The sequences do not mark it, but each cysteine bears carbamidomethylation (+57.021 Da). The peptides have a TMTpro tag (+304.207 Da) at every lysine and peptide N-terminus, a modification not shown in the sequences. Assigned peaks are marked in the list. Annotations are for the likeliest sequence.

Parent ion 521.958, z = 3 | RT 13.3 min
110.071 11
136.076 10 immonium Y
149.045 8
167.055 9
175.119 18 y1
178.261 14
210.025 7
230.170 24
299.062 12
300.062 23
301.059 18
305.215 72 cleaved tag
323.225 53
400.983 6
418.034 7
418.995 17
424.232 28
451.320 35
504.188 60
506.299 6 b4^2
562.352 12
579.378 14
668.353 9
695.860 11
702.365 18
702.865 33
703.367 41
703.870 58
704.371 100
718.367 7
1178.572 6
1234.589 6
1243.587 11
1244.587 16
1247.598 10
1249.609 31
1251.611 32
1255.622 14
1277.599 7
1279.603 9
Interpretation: GKGCYNTR (prob. 90%)
Modified residues: only the fixed ones
Calculated monoisotopic mass: 1562.8484 Da
Intensity explained: 12%
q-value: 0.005
From protein: ATP-dependent RNA helicase DDX1 (Ddx1, Q91VR5)
Protein positions: 635-642
Taxon: Mus musculus
Residues whose order the peaks leave open: G1-C4, Y5-T7

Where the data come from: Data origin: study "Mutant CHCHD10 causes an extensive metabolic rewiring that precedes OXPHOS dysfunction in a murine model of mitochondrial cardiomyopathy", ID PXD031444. Material from Mus musculus was analysed. Recorded for this sample: material: heart. The protease used was trypsin. MS2 spectra: HCD, acquired on Orbitrap Fusion Lumos.